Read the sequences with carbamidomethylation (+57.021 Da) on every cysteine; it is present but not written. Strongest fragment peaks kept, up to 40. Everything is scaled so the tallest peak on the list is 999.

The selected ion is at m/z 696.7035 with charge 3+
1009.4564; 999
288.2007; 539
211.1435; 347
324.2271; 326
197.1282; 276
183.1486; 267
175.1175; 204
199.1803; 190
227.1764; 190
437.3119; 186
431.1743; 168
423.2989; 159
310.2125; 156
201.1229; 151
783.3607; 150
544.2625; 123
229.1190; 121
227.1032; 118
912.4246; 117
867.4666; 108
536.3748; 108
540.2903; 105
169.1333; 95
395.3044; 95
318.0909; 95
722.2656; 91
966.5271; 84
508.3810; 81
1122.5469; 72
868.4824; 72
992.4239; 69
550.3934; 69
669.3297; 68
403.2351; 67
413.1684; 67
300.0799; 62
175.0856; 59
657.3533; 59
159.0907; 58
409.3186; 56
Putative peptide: VPLLLLDSDIPENEHDLR (prob. 99%)
Mods: none; Theoretical neutral mass: 2087.0899 Da; Precursor mass error: -0.6 ppm; Protein: Glycogen phosphorylase (glgP, P9WMW1); Species: Mycobacterium tuberculosis; Observed mass: 2087.089 Da; Order not fixed by the main ion series: V1-P2, L6-D9
Fragment annotation:
175.1175,y1
288.2007,y2
403.2351,y3
540.2903,y4
669.3297,y5
783.3607,y6
912.4246,y7
1009.4564,y8
1122.5469,y9
197.1282,b2
310.2125,b3
423.2989,b4
536.3748,b5
992.4239,y8-NH3
169.1333,a2
508.3810,a5
183.1486,internal PL-CO
199.1803,internal LL-CO
201.1229,internal LD-CO
211.1435,internal PL
227.1032,internal PE
227.1764,internal LL
229.1190,internal LD
300.0799,internal DSD-H2O
318.0909,internal DSD
324.2271,internal PLL
431.1743,internal LDSD
437.3119,internal PLLL
550.3934,internal PLLLL

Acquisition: The origin of the sample is Mycobacterium tuberculosis. Sample details: material: cells; medium: Middlebrook 7H9 with OADC; extract: whole-cell lysate, in-gel trypsin digest. Protease for the digest: trypsin. Run on Q Exactive.